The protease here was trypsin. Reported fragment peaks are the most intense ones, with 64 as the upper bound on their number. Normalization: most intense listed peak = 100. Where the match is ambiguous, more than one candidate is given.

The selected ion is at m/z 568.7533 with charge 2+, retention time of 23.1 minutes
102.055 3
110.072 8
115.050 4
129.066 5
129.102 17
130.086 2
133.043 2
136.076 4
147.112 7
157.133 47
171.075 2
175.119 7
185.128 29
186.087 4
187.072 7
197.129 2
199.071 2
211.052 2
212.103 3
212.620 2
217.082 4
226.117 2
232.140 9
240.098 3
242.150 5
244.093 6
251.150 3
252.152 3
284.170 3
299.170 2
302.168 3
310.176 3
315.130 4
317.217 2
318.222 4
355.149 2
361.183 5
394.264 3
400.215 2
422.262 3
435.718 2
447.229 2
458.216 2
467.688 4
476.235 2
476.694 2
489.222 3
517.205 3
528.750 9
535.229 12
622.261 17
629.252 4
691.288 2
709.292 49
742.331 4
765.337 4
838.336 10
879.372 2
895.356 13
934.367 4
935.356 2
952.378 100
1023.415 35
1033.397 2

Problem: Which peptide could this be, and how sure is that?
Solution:
- LAGGESSC(+71.04)EGR [90%]

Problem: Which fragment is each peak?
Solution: 175.119 -> y1, 232.140 -> y2, 361.183 -> y3, 535.229 -> y4, 622.261 -> y5, 709.292 -> y6, 355.149 -> y6(2+), 838.336 -> y7, 895.356 -> y8, 952.378 -> y9, 476.694 -> y9(2+), 1023.415 -> y10, 185.128 -> b2, 242.150 -> b3, 299.170 -> b4, 691.288 -> y6-18, 934.367 -> y9-18, 935.356 -> y9-17, 467.688 -> y9-18(2+), 157.133 -> a2, 115.050 -> internal GG, 129.066 -> internal AG, 186.087 -> internal AGG, 187.072 -> internal GE, 199.071 -> internal ES-18, 217.082 -> internal ES, 244.093 -> internal GGE, 315.130 -> internal AGGE, 102.055 -> immonium E

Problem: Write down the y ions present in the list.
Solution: y1, y2, y3, y4, y5, y6, y7, y8, y9 and y10.